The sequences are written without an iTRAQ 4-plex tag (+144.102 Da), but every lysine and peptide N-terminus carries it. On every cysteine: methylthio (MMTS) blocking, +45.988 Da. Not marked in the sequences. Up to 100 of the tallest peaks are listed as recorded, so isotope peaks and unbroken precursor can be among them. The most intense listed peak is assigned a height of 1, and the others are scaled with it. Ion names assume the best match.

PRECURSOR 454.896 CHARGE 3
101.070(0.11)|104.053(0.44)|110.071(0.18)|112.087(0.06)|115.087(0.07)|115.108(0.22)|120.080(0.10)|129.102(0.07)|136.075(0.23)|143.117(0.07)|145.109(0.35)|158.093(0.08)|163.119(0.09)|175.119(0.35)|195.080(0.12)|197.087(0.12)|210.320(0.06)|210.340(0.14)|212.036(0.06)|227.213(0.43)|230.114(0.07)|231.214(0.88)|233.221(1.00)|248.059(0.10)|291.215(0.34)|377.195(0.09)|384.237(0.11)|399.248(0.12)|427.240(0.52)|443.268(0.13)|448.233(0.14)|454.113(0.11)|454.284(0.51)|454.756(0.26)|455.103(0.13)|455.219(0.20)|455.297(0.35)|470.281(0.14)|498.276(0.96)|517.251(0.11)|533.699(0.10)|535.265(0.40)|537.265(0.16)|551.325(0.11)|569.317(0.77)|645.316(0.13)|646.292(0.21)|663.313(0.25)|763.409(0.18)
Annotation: 175.119 is y1+ +R; 377.195 is y3+ +AM; 448.233 is y4+ +A; 535.265 is y5+ +S; 663.313 is y6+ +Q; 427.240 is b4+; 498.276 is b5+ +A; 569.317 is b6+ +A; 158.093 is y1-NH3+; 517.251 is y5-H2O+; 645.316 is y6-H2O+; 646.292 is y6-NH3+; 399.248 is a4+; 470.281 is a5+; 230.114 is internal SAA; 101.070 is imm Q; 104.053 is imm M; 112.087 is imm R-NH3; 145.109 is cleaved tag; 115.108 is reporter ion
Likeliest peptide: GGPAAAMQSAAMR
Posterior probability: 99%
PTMs: only the fixed ones
Calculated monoisotopic mass: 1361.6666 Da
Bond coverage: 8 of 12
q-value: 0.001
Measured neutral mass: 1361.666 Da
Order not fixed by the main ion series: G1-A4, A11-M12

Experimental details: Organisms in this study: Triticum aestivum and Triticum turgidum subsp. durum. Amylase/trypsin inhibitors (ATIs) were silenced in common wheat (Bobwhite, by RNAi) and durum wheat (Svevo, by CRISPR-Cas9 editing), and controls and silenced lines were compared by several LC-MS/MS quantitation approaches. In this iTRAQ dataset each durum or common wheat repetition combined the control cultivar (two channels) and one silenced line (two channels) in a 4-plex, fractionated into 12 high-pH fractions. Experimental condition: material: wholemeal flour (grain); extract: total extractable protein (50% 1-propanol, Tris-HCl, DTT), tryptic peptides; itraq mix: control cultivar (114, 116) and ATI-silenced line (115, 117). Cleavage enzyme: trypsin. Run on Q Exactive HF.